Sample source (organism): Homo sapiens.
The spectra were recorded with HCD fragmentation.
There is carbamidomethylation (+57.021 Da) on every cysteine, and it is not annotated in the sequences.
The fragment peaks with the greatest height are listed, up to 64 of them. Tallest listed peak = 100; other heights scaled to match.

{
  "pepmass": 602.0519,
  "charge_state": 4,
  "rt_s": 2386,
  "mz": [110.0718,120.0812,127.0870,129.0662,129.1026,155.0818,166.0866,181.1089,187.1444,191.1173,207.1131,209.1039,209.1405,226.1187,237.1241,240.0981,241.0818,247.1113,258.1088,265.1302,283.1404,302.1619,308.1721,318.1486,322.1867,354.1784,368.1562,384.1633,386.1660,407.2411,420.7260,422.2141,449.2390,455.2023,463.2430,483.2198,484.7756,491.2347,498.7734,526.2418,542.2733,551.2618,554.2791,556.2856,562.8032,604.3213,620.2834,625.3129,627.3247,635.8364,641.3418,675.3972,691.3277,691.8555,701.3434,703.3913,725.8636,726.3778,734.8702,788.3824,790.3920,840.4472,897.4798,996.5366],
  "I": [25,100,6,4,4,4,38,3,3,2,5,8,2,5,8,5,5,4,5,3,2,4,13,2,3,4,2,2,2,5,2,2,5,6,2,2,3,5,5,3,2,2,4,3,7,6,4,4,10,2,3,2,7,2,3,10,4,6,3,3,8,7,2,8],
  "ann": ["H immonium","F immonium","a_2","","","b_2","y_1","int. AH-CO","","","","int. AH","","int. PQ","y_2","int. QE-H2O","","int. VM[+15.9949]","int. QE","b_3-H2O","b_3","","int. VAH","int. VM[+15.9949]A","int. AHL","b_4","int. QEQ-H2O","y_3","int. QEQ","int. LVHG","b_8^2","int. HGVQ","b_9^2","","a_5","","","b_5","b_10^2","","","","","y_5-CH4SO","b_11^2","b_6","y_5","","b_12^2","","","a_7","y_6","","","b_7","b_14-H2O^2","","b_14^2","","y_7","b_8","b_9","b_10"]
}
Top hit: GPQAHLVHGVQEQSFVAHVM[+15.9949]AF, very high, 99%
Calculated monoisotopic mass: 2404.1746 Da; Mass error: +1.6 ppm; Matched intensity: 82%; Cleavages seen: 18 of 21; Protein match: Intestinal-type alkaline phosphatase (ALPI, P09923); Location: 462-483; Organism: Homo sapiens; Neutral mass: 2404.178 Da; Stretches of unproven order: G1-P2, Q13-S14, H18-V19